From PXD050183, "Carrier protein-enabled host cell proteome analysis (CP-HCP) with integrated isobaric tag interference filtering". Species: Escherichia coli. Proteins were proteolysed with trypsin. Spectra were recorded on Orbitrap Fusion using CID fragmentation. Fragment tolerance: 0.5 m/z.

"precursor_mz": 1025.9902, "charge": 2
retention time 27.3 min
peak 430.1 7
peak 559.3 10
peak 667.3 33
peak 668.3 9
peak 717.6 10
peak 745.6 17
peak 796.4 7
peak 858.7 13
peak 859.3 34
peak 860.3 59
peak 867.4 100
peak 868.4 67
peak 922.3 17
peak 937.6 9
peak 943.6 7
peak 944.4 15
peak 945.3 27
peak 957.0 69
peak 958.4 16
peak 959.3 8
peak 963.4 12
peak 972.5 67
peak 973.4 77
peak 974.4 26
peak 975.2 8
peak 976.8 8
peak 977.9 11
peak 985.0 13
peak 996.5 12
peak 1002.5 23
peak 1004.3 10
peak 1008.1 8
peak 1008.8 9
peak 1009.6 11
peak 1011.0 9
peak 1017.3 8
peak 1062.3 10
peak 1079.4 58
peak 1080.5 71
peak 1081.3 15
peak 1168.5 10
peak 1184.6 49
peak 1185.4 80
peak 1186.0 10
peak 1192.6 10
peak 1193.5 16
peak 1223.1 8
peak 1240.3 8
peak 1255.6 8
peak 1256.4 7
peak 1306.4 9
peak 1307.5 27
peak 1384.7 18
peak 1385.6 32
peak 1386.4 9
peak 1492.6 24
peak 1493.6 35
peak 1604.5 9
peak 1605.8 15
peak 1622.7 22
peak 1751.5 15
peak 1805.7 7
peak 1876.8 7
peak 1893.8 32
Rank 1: [TMT6plex]-AEEWNIPDAEGYANSR
P(correct): 99%
Also possible: nothing close
Elemental formula: C86[13C]4H132N23[15N]O31
Share of listed intensity explained: 35%
Bond coverage: 7 of 15
Organism: Escherichia coli
Cleavage: one end was not made by the enzyme
Order not shown by the fragments: A1-E3, W4-N5, P7-D8, G11-S15
Assignments: 667.3 y6, 796.4 y7, 867.4 y8, 1079.4 y10, 1192.6 y11, 1492.6 y13, 559.3 b3, 859.3 b5, 972.5 b6, 1184.6 b8, 1255.6 b9, 1384.7 b10, 1876.8 b15, 944.4 a6, 668.3 y6 13C, 868.4 y8 13C